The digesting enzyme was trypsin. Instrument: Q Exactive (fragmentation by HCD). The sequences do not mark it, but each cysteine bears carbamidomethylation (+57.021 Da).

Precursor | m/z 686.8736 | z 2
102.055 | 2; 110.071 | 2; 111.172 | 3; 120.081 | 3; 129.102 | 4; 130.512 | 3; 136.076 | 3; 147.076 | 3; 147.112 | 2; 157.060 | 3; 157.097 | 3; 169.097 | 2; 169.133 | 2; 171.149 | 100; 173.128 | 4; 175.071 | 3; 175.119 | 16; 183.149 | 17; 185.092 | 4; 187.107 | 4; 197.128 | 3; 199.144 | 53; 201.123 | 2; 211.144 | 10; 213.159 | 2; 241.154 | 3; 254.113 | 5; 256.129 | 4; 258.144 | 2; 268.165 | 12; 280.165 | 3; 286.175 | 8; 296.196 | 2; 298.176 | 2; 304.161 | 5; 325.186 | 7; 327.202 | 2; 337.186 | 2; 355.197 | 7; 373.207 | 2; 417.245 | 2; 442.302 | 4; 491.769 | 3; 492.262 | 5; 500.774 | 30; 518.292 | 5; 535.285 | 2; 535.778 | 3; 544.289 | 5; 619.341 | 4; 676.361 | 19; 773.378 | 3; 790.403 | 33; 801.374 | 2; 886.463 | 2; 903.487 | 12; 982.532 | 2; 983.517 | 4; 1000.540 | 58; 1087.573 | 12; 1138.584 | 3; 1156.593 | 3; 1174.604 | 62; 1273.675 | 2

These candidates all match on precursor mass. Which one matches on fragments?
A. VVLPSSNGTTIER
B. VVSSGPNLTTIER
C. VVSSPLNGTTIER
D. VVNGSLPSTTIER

The answer is C.

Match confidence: 99%
Explained peaks:
171.149  a2
1174.604  y11
1000.540  y9
199.144  b2
790.403  y7
500.774  y9 2+
676.361  y6
183.149  internal-PL-CO
175.119  y1
903.487  y8
1087.573  y10
268.165  b3-H2O
211.144  internal-PL
286.175  b3
355.197  b4-H2O
325.186  internal-PLN
492.262  y9-NH3 2+
304.161  y2
518.292  y4
544.289  y10 2+
185.092  internal-SP
983.517  y9-NH3
619.341  y5
187.107  internal-VS
773.378  y7-NH3
491.769  y9-H2O 2+
1156.593  y11-H2O
147.076  internal-SS-CO
175.071  internal-SS
157.097  internal-SP-CO
157.060  internal-SS-H2O
280.165  internal-SPL-H2O
535.778  y10-NH3 2+
1273.675  y12
417.245  y3
102.055  Imm-E
169.097  internal-VS-H2O
982.532  y9-H2O
535.285  y10-H2O 2+
298.176  internal-SPL
373.207  b4
886.463  y8-NH3